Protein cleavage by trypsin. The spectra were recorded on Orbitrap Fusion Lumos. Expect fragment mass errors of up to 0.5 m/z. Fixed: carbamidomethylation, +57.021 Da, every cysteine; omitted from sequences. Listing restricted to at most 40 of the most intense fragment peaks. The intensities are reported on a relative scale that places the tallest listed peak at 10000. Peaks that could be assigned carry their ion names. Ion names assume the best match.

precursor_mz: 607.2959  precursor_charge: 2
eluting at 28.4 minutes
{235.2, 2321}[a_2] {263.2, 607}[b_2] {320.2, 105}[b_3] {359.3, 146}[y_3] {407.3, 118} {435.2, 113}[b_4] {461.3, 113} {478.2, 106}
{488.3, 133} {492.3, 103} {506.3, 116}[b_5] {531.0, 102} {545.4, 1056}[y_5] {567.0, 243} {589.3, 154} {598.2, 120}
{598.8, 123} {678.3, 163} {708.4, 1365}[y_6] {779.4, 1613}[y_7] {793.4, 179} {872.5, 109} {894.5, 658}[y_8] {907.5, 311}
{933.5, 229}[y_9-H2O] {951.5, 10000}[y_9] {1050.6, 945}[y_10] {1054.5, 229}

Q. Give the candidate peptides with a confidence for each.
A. YVGDAYGELAR
How sure: confident

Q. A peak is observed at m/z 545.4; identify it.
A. m/z 545.4 is assigned as y_5, that is, the last 5 residues (GELAR), charge 1+.